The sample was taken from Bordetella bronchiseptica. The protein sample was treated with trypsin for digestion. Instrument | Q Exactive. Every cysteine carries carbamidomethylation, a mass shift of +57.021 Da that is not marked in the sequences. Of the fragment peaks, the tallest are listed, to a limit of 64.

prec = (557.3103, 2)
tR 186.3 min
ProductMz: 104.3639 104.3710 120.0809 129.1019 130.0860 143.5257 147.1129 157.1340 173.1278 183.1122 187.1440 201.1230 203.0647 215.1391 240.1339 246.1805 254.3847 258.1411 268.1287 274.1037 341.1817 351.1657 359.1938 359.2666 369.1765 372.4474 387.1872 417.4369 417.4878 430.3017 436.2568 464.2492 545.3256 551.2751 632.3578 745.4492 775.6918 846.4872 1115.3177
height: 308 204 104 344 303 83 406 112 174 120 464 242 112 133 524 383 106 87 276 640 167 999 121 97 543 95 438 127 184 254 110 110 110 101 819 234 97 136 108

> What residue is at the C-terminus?
K (lysine).

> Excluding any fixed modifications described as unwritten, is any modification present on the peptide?
Yes. What should be reported: cyclisation to pyroglutamate on the N-terminus.

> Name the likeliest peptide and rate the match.
[Gln->pyro-Glu]-QGVTLSDALVK
Estimated confidence: 0.99
Alternative assignments: n/a

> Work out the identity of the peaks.
* 147.1129 = y1
* 246.1805 = y2
* 359.2666 = y3
* 430.3017 = y4
* 545.3256 = y5
* 632.3578 = y6
* 745.4492 = y7
* 846.4872 = y8
* 268.1287 = b3
* 369.1765 = b4
* 129.1019 = y1-H2O
* 130.0860 = y1-NH3
* 351.1657 = b4-H2O
* 464.2492 = b5-H2O
* 551.2751 = b6-H2O
* 240.1339 = a3
* 341.1817 = a4
* 173.1278 = internal VT-CO
* 183.1122 = internal VT-H2O
* 187.1440 = internal TL-CO
* 201.1230 = internal VT
* 203.0647 = internal SD
* 215.1391 = internal TL
* 274.1037 = internal SDA
* 387.1872 = internal LSDA

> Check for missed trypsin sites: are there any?
The peptide contains none.

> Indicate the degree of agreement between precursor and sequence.
The theoretical value, m/z 557.3111, yields a relative error of -1.5 ppm.